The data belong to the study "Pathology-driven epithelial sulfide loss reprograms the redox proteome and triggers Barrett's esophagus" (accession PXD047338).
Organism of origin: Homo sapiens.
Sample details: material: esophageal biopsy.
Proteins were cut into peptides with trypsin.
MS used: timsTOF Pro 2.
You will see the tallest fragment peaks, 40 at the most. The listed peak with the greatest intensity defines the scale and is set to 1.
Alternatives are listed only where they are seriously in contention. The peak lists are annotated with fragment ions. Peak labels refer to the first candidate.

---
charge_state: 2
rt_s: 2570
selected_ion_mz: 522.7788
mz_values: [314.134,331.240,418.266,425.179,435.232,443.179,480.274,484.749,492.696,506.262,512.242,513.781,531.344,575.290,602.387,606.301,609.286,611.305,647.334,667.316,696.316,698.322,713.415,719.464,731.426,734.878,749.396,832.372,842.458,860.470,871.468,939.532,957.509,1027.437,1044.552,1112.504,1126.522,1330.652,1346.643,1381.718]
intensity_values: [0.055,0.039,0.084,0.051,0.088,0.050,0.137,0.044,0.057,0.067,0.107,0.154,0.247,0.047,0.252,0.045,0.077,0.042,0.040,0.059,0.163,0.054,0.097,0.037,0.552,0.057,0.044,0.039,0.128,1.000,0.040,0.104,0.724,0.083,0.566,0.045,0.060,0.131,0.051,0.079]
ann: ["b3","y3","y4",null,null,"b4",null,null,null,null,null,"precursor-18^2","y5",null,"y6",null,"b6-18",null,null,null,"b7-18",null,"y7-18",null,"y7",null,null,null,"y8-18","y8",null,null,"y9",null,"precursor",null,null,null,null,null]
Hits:
#1 SPEEAISLAK [very high, 99%]
Mods: none; Elemental formula: C45H77N11O17; Explained intensity: 72%; From protein: 14-3-3 protein sigma (SFN, P31947); Species: Homo sapiens; Neutral mass: 1043.543 Da; Cleavage: one end was not made by the enzyme